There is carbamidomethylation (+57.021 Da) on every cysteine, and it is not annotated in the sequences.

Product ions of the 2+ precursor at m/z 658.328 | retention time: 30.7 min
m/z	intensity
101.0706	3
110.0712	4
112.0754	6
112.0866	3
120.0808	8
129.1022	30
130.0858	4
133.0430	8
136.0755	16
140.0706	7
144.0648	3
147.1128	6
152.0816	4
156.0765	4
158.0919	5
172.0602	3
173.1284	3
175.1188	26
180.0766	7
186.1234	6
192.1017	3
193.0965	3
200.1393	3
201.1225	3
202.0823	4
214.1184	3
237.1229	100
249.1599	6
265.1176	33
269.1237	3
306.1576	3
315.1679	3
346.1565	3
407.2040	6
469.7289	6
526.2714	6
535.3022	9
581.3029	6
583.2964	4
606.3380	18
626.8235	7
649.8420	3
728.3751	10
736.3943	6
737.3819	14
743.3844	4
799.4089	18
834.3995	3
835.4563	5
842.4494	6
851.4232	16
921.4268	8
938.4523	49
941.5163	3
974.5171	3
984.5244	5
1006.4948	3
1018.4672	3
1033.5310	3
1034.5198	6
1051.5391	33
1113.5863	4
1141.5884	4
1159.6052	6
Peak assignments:
ion	m/z
y(1)	175.1188
y(2)	306.1576
y(3)	407.2040
y(4)	535.3022
y(5)	606.3380
y(6)	737.3819
y(7)	851.4232
y(8)	938.4523
y(8)²⁺	469.7289
y(9)	1051.5391
y(9)²⁺	526.2714
b(2)	265.1176
y(1)-NH3	158.0919
y(7)-NH3	834.3995
y(8)-NH3	921.4268
y(9)-H2O	1033.5310
y(9)-NH3	1034.5198
a(2)	237.1229
LS-CO internal	173.1284
AK internal	200.1393
LS internal	201.1225
SN internal	202.0823
LSN internal	315.1679
imm(R-NH3)	112.0866
imm(Y)	136.0755
Peptide matches:
- TYLSNMAKTMR (prob. 0.99)
Explained intensity: 63% | Bonds covered: 9 of 10 | Precursor neutral mass: 1314.641 Da

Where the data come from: Sample details: run type: standard. The experiment used HCD for fragmentation. No biological sample was used; the peptides were synthesised.